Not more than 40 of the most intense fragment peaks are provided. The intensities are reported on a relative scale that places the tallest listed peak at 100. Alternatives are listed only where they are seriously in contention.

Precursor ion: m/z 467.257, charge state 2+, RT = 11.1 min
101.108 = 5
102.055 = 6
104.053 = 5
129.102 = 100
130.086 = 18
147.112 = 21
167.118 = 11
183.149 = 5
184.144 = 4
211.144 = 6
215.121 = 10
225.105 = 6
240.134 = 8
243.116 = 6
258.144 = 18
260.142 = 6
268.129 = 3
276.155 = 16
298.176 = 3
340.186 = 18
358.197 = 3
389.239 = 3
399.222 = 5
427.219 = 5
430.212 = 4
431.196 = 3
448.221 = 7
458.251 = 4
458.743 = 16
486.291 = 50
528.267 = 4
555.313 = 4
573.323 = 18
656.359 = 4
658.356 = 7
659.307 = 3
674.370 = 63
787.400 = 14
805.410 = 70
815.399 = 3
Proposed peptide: KMTSPLEK 0.99
Modifications: none; Calculated mass: 932.5001 Da; Bonds covered: 7 of 7; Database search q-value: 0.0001; Protein: NAD-dependent malic enzyme, mitochondrial (ME2, P23368); Location: 74-81; Organism: Homo sapiens
Assigned peaks: {"129.102": "y1-H2O", "805.410": "y7", "674.370": "y6", "486.291": "y4", "147.112": "y1", "130.086": "y1-NH3", "258.144": "y2-H2O", "340.186": "PLE internal", "573.323": "y5", "276.155": "y2", "458.743": "parent-NH3^2+", "787.400": "b7", "658.356": "b6", "448.221": "b4", "260.142": "b2", "102.055": "immonium E", "243.116": "b2-NH3", "211.144": "PL internal", "427.219": "SPLE internal", "183.149": "PL-CO internal", "101.108": "a1", "399.222": "TSPL internal", "104.053": "immonium M", "656.359": "y6-H2O", "458.251": "parent-H2O^2+", "430.212": "b4-H2O", "555.313": "y5-H2O", "431.196": "b4-NH3", "298.176": "SPL internal", "389.239": "y3"}

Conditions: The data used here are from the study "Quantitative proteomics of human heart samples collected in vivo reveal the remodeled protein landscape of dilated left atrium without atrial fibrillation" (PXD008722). The sample under study is from Homo sapiens. Digested with trypsin. Fragmentation was carried out by HCD, with Q Exactive as the instrument.